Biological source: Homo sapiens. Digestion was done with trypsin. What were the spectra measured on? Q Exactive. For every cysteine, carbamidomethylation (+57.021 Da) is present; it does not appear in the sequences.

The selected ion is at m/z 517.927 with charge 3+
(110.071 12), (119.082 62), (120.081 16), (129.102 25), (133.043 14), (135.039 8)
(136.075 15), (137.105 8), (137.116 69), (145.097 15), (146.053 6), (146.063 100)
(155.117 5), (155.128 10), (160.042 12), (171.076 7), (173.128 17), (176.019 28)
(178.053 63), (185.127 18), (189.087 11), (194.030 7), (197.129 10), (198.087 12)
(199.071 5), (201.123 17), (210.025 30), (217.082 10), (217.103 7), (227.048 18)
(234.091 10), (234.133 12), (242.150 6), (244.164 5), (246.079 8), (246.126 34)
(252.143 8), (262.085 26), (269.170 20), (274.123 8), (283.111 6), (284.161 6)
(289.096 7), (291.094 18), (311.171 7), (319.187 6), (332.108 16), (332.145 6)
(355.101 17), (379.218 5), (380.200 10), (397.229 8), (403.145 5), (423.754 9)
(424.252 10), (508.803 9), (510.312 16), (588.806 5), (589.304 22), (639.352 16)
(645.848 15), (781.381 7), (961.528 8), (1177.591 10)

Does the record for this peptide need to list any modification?
The answer is yes: a heavy SILAC label on K8 and a heavy SILAC label on K13.

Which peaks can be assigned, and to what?
155.128 (y(1)) | 269.170 (y(2)) | 397.229 (y(3)) | 510.312 (y(4)) | 639.352 (y(5)) | 423.754 (y(7)²⁺) | 961.528 (y(8)) | 1177.591 (y(10)) | 589.304 (y(10)²⁺) | 645.848 (y(11)²⁺) | 262.085 (b(2)) | 137.116 (y(1)-H2O) | 252.143 (y(2)-NH3) | 379.218 (y(3)-H2O) | 380.200 (y(3)-NH3) | 311.171 (y(5)-H2O²⁺) | 234.091 (a(2)) | 133.043 (C(cam) immonium) | 424.252 (y(7)²⁺ 13C)

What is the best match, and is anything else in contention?
TCLSEDAK(+8.01)EIQNK(+8.01) [firm]

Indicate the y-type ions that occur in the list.
y1, y2, y3, y4, y5, y7, y8, y10 and y11.